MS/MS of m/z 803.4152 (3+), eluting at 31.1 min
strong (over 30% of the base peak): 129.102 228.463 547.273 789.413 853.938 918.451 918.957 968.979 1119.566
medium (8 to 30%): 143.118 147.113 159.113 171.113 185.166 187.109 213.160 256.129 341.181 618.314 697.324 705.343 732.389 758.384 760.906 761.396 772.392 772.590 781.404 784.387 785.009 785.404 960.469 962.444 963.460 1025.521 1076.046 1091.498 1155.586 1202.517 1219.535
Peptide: VASTLTEEGGGGGGGGGSVAPKPPRGR (prob. 90%)
Modified residues: none; Precursor error: +1.4 ppm; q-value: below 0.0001; Protein match: Zinc finger protein 384 (ZNF384, Q8TF68); Protein's organism: Homo sapiens; Precursor neutral mass: 2407.224 Da; Order not shown by the fragments: V1-A2, G11-R27
Fragment ions: 732.389 -> y17^2+, 760.906 -> y18^2+ +G, 789.413 -> y19^2+ +G, 853.938 -> y20^2+ +E, 918.451 -> y21^2+ +E, 968.979 -> y22^2+ +T, 1025.521 -> y23^2+ +L, 1076.046 -> y24^2+ +T, 1119.566 -> y25^2+ +S, 171.113 -> b2 +VA, 960.469 -> y22-NH3^2+, 341.181 -> b4-H2O, 143.118 -> a2, 159.113 -> SV-CO internal, 187.109 -> SV internal, 918.957 -> y21^2+ iso1

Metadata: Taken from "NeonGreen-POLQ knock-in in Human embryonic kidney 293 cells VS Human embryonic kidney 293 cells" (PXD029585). Sample organism: Homo sapiens. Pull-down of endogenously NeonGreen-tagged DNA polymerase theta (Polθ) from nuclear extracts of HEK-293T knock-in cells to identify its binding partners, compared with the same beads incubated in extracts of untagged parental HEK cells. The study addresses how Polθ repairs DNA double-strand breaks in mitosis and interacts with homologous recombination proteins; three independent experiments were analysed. The sample: strain: HEK-293T; material: nuclear extract; extract: mNeonGreen-Trap immunoprecipitation. Digest: trypsin. Note that the data were acquired on Orbitrap Exploris 480 with HCD fragmentation.